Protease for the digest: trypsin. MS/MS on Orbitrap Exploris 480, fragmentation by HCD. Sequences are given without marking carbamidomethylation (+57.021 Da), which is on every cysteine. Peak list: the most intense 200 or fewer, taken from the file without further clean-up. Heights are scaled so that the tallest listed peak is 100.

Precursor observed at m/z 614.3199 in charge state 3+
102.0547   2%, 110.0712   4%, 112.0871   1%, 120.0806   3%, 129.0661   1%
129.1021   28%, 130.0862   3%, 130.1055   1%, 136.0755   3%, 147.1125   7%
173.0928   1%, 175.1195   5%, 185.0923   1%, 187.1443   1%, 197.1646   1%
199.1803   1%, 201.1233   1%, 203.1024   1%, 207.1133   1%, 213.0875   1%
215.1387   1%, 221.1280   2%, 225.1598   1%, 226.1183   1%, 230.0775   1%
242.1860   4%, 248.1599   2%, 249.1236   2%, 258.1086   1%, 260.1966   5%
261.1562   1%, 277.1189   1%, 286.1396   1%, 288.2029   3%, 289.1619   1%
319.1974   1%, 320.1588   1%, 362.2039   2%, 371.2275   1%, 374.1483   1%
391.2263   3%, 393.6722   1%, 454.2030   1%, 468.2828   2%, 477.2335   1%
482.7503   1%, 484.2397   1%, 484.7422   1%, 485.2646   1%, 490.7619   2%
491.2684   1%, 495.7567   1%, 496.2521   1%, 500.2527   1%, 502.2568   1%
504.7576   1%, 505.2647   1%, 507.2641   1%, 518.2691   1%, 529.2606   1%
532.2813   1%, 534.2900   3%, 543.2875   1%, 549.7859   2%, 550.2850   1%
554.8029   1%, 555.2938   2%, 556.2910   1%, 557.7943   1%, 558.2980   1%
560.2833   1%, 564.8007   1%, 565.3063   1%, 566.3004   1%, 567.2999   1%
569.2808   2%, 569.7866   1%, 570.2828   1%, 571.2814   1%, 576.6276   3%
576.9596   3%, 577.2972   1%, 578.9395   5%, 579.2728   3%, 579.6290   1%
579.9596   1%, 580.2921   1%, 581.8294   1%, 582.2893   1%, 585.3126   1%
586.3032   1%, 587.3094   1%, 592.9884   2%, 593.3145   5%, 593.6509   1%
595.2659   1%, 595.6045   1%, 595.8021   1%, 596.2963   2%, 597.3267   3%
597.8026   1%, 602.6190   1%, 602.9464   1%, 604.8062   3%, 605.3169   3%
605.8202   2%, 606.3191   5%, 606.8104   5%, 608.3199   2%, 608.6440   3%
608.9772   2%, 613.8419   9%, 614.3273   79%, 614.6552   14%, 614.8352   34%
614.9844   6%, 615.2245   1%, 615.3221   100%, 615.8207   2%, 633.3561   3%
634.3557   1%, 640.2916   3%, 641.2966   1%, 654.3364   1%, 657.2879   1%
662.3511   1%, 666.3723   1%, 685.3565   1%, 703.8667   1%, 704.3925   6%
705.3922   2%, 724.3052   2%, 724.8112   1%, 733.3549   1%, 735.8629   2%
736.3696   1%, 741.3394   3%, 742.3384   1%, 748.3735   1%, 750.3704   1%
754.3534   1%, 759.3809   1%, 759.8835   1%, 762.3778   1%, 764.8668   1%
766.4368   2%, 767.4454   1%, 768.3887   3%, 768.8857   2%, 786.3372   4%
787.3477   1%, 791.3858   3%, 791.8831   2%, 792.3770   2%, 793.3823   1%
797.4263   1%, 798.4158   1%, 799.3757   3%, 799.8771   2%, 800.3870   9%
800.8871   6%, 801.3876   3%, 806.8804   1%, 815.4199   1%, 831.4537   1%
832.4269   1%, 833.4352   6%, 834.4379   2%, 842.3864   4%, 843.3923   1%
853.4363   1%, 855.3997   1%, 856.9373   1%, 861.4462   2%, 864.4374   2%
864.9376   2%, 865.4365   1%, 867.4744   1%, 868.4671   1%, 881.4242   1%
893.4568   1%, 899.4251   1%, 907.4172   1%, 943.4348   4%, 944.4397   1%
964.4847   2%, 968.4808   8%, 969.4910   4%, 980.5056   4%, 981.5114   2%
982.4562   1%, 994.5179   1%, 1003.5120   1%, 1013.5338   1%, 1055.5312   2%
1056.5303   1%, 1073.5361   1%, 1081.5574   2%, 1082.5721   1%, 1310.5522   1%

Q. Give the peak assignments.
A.
147.1125 y1 +K
248.1599 y2 +T
319.1974 y3 +A
534.2900 y5 +TN
633.3561 y6 +V
704.3925 y7 +A
833.4352 y8 +E
980.5056 y9 +F
490.7619 y9++
554.8029 y10++ +K
662.3511 y12++ +TN
735.8629 y13++ +M[Oxidation]
800.3870 y14++ +E
864.4374 y15++ +K
576.6276 y15+++
242.1860 b2 +LK
371.2275 b3 +E
518.2691 b4 +M[Oxidation]
733.3549 b6 +TN
861.4462 b7 +K
504.7576 b8++ +F
569.2808 b9++ +E
604.8062 b10++ +A
654.3364 b11++ +V
129.1021 y1-H2O
130.0862 y1-NH3
815.4199 y8-H2O
703.8667 y13-CH4SO++
768.3887 y14-CH4SO++
791.3858 y14-H2O++
225.1598 b2-NH3
500.2527 b4-H2O
495.7567 b8-H2O++
496.2521 b8-NH3++
560.2833 b9-H2O++
595.8021 b10-H2O++
596.2963 b10-NH3++
592.9884 p-CH4SO+++
608.3199 p-H2O+++
608.6440 p-NH3+++
102.0547 imm. E
120.0806 imm. F
130.1055 y1-H2O isotope
491.2684 y9++ isotope
569.7866 b9++ isotope
570.2828 b9++ 2nd isotope
576.9596 y15+++ isotope
577.2972 y15+++ 2nd isotope
608.9772 p-NH3+++ isotope
634.3557 y6 isotope
705.3922 y7 isotope
736.3696 y13++ isotope
768.8857 y14-CH4SO++ isotope
791.8831 y14-H2O++ isotope
800.8871 y14++ isotope
801.3876 y14++ 2nd isotope
834.4379 y8 isotope
864.9376 y15++ isotope
865.4365 y15++ 2nd isotope
981.5114 y9 isotope

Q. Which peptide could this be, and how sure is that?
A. {"LKEM[Oxidation]TNKFEAVTNATK": "99%"}
Probable second peptide in the scan: DNNKGQELTTTYDTGGK (3+, m/z 614.62): b2 230.0775, y3 261.1562, y4 362.2039, y5 477.2335, y6 640.2916, y7 741.3394, b7 786.3372, y8 842.3864, b8 899.4251, y9 943.4348